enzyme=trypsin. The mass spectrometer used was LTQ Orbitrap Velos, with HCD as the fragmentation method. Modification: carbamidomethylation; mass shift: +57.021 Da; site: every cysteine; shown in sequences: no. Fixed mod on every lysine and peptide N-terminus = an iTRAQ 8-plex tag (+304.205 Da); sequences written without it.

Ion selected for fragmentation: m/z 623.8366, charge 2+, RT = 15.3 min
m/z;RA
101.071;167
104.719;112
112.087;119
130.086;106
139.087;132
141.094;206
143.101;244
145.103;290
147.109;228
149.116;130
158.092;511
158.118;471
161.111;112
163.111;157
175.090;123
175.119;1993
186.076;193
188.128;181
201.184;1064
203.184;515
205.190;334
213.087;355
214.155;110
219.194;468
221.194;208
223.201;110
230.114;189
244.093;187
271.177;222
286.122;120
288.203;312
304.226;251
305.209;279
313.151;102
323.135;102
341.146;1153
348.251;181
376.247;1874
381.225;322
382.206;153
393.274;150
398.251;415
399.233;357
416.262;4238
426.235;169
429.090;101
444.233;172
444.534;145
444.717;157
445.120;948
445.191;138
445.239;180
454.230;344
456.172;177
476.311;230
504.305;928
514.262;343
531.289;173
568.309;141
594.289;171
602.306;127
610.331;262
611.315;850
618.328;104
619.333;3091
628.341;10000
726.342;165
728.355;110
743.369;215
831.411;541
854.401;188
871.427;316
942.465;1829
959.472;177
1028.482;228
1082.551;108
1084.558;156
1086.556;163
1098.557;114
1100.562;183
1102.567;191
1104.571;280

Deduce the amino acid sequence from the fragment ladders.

The precursor is at m/z 623.8366, its charge is 2+, and its neutral mass is 1245.659 Da.

y series, read from the C-terminus, beginning at water plus a proton (19.018):
y1 175.119: +156.101 = R
y2 288.203: +113.084 = L/I
y3 416.262: +128.059 = Q
y4 531.289: +115.027 = D
y5 628.341: +97.052 = P
y6 743.369: +115.028 = D
y7 871.427: +128.058 = Q
Remainder from the last y ion to MH+: 375.24 = A with the terminal +304.21

Here is the b series, read from the N-terminus and starting from a proton (1.007):
b1 376.247: +375.240 = A with the terminal +304.21
b2 504.305: +128.058 = Q
b3 619.333: +115.028 = D
b5 831.411: +212.078 = tentatively D + P, order unknown
b6 959.472: +128.061 = Q
The whole peptide (MH+ - H2O) lies 269.18 above the last b ion, matching tentatively L/I + R, order unknown

Record: peptide AQDPDQLR, matched; mass 1245.662 Da, calculated. The masses do not tell L from I, so that choice is not read from the ladders.

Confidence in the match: firm, 99%
Fragment matches:
- 101.071: imm. Q
- 112.087: imm. R-NH3
- 158.092: y1-NH3
- 175.119: y1
- 213.087: internal DP
- 244.093: internal QD
- 271.177: y2-NH3
- 288.203: y2
- 305.209: tag ion
- 341.146: internal QDP
- 348.251: a1
- 376.247: b1
- 398.251: y3-H2O
- 399.233: y3-NH3
- 416.262: y3
- 454.230: internal PDQL
- 456.172: internal QDPD
- 476.311: a2
- 504.305: b2
- 514.262: y4-NH3
- 531.289: y4
- 602.306: b3-NH3
- 610.331: y5-H2O
- 611.315: y5-NH3
- 619.333: b3
- 628.341: y5
- 726.342: y6-NH3
- 743.369: y6
- 831.411: b5
- 854.401: y7-NH3
- 871.427: y7
- 959.472: b6